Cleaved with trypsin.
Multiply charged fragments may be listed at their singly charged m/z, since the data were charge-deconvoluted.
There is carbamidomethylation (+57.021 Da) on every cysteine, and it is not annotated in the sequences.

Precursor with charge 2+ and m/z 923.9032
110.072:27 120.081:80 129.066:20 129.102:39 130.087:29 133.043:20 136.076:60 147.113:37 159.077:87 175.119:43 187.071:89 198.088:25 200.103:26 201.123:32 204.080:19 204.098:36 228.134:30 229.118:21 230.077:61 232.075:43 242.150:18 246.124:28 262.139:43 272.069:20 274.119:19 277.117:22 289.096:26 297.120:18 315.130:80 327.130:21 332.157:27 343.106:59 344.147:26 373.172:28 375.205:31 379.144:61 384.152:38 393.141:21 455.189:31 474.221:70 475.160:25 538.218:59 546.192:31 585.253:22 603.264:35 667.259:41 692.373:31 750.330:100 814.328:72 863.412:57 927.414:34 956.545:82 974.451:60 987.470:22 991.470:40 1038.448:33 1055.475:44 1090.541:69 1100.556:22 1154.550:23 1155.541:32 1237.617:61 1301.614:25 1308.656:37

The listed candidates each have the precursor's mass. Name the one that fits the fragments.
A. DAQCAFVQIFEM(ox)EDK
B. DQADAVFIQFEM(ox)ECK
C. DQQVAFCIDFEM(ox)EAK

Choice A (DAQCAFVQIFEM(ox)EDK). Matched ions (b and y): 13 for A, 2 for B and 1 for C.

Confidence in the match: 99%
Interpreted peaks: 120.081: immonium F | 129.102: y1-H2O | 130.087: y1-NH3 | 133.043: immonium C(cam) | 147.113: y1 | 159.077: a2 | 187.071: b2 | 262.139: y2 | 297.120: b3-H2O | 315.130: b3 | 373.172: y3-H2O | 375.205: int(FVQ) | 379.144: int(CAF) | 474.221: y4-CH4SO | 475.160: b4 | 538.218: y4 | 546.192: b5 | 603.264: y5-CH4SO | 667.259: y5 | 750.330: y6-CH4SO | 814.328: y6 | 863.412: y7-CH4SO | 927.414: y7 | 991.470: y8-CH4SO | 1038.448: y8-NH3 | 1055.475: y8 | 1090.541: y9-CH4SO | 1154.550: y9 | 1237.617: y10-CH4SO | 1301.614: y10 | 1308.656: y11-CH4SO